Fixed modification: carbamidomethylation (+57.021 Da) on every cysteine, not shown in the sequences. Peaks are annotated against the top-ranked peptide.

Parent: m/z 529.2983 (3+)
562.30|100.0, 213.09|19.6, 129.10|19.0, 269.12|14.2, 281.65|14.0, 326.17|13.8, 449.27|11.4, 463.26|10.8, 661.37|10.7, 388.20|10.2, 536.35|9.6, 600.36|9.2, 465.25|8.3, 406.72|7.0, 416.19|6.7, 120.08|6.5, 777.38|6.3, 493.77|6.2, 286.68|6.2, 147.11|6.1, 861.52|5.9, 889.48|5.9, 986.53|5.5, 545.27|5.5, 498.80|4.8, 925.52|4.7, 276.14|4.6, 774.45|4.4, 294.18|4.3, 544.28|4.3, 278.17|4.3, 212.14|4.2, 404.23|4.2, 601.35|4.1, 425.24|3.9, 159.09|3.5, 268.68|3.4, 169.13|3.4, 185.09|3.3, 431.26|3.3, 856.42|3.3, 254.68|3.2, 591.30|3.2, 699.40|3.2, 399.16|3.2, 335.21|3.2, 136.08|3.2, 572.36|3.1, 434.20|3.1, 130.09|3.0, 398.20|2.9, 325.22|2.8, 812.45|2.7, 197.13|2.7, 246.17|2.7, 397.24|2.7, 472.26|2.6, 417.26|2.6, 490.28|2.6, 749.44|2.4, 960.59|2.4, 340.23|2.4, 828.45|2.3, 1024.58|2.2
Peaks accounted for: {"y5": 562.30, "PD internal": 213.09, "y1-H2O": 129.10, "PGN internal": 269.12, "y5++": 281.65, "PDL internal": 326.17, "b8++": 463.26, "y6": 661.37, "b5-CH4SO": 536.35, "b5": 600.36, "y4": 465.25, "b7++": 406.72, "PGNF internal": 416.19, "imm F": 120.08, "y9++": 493.77, "y1": 147.11, "b8-CH4SO": 861.52, "y8": 889.48, "y9": 986.53, "y5-NH3": 545.27, "b8": 925.52, "b2": 276.14, "y7": 774.45, "y2": 294.18, "b2-CH4SO": 212.14, "b3": 404.23, "VPDL internal": 425.24, "PV-CO internal": 169.13, "PD-CO internal": 185.09, "a5": 572.36, "y1-NH3": 130.09, "b7-NH3++": 398.20, "KPV internal": 325.22, "PV internal": 197.13, "M(+15.99)KPV internal": 472.26, "b3-CH4SO": 340.23, "b9": 1024.58}
Interpretation: KM(+15.99)KPVPDLVPGNFK
Chance of being right: 0.99
Molecular formula: C73H120N18O19S
Calculated monoisotopic mass: 1584.8698 Da
Mass error: +2.1 ppm
Matched intensity: 76%
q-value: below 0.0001
Protein match: Fibrinogen alpha chain (FGA, P02671)
Protein positions: 225-238
Protein's organism: Homo sapiens
Neutral mass: 1584.873 Da
Order not shown by the fragments: K1-M2, P4-V5, G11-N12

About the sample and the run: Sample organism: Homo sapiens. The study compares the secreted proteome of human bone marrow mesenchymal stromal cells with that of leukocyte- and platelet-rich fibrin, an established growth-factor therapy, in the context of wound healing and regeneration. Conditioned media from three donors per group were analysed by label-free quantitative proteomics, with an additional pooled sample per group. Sample conditions: material: L-PRF conditioned medium; extract: conditioned medium, 3 kDa ultrafiltration. Cleavage enzyme: trypsin. The instrument in this experiment was LTQ Orbitrap Elite; ions were fragmented by HCD.